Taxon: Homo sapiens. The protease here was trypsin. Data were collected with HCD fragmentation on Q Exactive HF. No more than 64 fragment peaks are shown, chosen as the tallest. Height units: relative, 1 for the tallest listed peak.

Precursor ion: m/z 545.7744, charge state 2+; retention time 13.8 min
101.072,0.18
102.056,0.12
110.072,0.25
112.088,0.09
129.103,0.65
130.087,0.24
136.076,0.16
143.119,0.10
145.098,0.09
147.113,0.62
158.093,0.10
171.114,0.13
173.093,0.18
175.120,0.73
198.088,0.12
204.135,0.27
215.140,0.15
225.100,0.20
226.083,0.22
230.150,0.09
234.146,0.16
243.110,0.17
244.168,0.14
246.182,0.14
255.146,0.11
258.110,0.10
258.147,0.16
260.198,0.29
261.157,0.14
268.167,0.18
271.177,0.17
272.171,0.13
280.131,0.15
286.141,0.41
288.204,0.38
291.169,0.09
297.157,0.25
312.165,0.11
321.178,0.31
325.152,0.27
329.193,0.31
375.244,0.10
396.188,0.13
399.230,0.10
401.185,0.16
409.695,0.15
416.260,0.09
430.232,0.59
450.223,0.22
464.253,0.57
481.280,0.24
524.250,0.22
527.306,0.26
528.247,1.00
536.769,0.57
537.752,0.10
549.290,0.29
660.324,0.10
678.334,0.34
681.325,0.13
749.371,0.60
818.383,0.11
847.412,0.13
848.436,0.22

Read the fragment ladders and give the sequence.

For precursor m/z 545.7744 and charge 2+: neutral mass 1089.534 Da.

y ladder from the C-terminus, baseline water + proton = 19.018:
y1 147.113: +128.095 = K
y2 234.146: +87.033 = S
y3 321.178: +87.032 = S
y4 450.223: +129.045 = E
y5 549.290: +99.067 = V
y6 678.334: +129.044 = E
y7 749.371: +71.037 = A
y8 848.436: +99.065 = V
Intact peptide (MH+) less the final y ion: 242.11 = possibly N + Q (order not shown)

These singly charged ions give only part of the sequence: (242.11 Da)VAEVESSK.

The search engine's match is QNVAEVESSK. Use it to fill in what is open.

242.11: QN, 242.102 by calculation
Its calculated mass is 1089.530 Da, and the precursor gives 1089.534.

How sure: confident
Identified fragments: y1-H2O+ (129.103); y1+ (147.113); y7+ (749.371); p-H2O++ (536.769); y6+ (678.334); y3+ (321.178); y5+ (549.290); b3-NH3+ (325.152); y1-NH3+ (130.087); b2-NH3+ (226.083); y4+ (450.223); y8+ (848.436); b5-H2O+ (524.250); b2-H2O+ (225.100); a1+ (101.072); b2+ (243.110); y2+ (234.146); b4-NH3+ (396.188); Imm-E (102.056); y6-H2O+ (660.324)